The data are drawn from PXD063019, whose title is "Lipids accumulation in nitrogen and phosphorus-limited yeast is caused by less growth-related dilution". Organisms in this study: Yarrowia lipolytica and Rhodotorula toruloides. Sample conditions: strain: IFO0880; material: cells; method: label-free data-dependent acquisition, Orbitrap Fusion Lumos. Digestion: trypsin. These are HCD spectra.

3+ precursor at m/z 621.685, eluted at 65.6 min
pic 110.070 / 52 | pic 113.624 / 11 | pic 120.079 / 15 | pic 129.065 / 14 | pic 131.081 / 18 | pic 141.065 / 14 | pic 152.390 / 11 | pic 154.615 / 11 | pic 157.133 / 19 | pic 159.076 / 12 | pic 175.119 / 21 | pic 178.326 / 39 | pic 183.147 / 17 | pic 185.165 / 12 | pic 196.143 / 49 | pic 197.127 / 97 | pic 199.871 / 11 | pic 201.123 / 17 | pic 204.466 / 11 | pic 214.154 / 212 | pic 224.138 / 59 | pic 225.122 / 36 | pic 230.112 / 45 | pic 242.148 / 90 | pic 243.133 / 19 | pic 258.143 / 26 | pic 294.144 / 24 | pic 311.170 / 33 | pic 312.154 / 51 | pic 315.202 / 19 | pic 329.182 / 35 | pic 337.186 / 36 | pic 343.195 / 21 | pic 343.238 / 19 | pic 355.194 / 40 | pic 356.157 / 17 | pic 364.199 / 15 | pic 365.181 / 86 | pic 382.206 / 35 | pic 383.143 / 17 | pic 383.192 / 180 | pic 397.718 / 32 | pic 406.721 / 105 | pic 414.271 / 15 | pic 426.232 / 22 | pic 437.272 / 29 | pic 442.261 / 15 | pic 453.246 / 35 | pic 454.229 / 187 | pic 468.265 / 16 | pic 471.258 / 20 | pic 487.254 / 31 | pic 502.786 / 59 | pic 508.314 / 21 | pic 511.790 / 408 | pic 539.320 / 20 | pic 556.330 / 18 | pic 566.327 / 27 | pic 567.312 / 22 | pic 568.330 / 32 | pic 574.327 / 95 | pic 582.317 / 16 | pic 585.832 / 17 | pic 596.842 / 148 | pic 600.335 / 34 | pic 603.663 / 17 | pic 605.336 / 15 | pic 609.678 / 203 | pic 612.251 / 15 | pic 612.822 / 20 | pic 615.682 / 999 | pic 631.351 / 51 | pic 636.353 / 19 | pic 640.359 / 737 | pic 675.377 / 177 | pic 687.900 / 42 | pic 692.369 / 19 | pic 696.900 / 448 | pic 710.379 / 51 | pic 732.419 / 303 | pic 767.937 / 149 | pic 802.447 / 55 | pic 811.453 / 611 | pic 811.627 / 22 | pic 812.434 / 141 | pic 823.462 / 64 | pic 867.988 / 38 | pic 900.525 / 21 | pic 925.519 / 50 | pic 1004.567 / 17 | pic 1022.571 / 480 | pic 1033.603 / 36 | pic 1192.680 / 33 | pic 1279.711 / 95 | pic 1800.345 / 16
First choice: QLSAAISGLPLHTGLQTR
Certainty: very high
Modified residues: none; Theoretical neutral mass: 1862.0374 Da; Share of listed intensity explained: 85%; Cleavages seen: 14 of 17; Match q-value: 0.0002; Order not fixed by the main ion series: G14-T17
Fragment assignments: 615.682 p-H2O+++ | 640.359 y12++ | 811.453 y16++ | 1022.571 y9 | 696.900 y13++ | 511.790 y9++ | 732.419 y14++ | 214.154 a2 | 454.229 b5-NH3 | 383.192 b4-NH3 | 675.377 y6 | 767.937 y15++ | 596.842 y11++ | 812.434 y7 | 406.721 y7++ | 1279.711 y12 | 574.327 y5 | 242.148 b2 | 823.462 b9-H2O | 502.786 y9-H2O++ | 224.138 b2-H2O | 802.447 y16-H2O++ | 110.070 immonium H | 631.351 y12-H2O++ | 312.154 b3-NH3 | 710.379 b8-H2O | 925.519 y8 | 230.112 int. QT | 687.900 y13-H2O++ | 355.194 int. SGLP | 867.988 y17++ | 1033.603 b11-H2O | 225.122 b2-NH3 | 382.206 b4-H2O | 453.246 b5-H2O | 329.182 b3 | 311.170 b3-H2O | 1192.680 y11 | 568.330 y10++ | 397.718 y7-H2O++ | 566.327 b6-H2O | 258.143 int. ISG | 567.312 b6-NH3 | 343.195 int. LQT | 175.119 y1 | 471.258 b5 | 636.353 b13-H2O++ | 131.081 int. SA-CO | 201.123 int. LS | 585.832 b12-H2O++ | 1004.567 y9-H2O | 141.065 int. SA-H2O | 159.076 int. SA